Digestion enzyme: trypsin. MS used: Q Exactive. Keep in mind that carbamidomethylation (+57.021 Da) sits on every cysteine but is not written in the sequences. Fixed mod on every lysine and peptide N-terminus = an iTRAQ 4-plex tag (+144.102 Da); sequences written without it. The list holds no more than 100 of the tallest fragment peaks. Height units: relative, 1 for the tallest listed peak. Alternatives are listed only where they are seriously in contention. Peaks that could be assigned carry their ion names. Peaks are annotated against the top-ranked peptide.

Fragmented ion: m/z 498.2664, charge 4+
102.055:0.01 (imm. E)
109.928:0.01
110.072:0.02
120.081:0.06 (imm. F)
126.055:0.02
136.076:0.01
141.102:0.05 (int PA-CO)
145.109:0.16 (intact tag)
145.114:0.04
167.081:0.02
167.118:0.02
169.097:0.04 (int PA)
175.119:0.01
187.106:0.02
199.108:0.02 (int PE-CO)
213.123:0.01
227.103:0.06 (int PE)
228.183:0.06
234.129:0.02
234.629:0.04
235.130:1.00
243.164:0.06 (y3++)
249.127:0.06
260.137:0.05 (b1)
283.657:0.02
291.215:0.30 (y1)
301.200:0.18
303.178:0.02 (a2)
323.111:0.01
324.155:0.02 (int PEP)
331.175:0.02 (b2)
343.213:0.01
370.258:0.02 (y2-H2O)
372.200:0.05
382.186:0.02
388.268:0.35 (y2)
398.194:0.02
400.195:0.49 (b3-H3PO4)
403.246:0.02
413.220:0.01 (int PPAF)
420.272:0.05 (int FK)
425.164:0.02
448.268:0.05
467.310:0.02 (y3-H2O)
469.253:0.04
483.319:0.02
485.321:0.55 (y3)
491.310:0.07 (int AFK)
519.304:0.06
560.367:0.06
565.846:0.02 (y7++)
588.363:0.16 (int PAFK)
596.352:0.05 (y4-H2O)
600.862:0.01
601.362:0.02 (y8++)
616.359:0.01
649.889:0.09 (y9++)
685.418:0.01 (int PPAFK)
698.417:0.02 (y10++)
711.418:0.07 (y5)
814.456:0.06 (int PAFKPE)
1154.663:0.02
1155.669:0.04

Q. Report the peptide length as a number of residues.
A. It contains 14 residues.

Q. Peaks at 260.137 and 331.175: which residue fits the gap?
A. The two peaks differ by 71.038; this matches alanine (A), residue mass 71.037.

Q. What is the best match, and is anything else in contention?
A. DAS[+79.9663]PPPAFKPEPPK
Estimated confidence: firm

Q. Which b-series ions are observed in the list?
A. b1 and b2.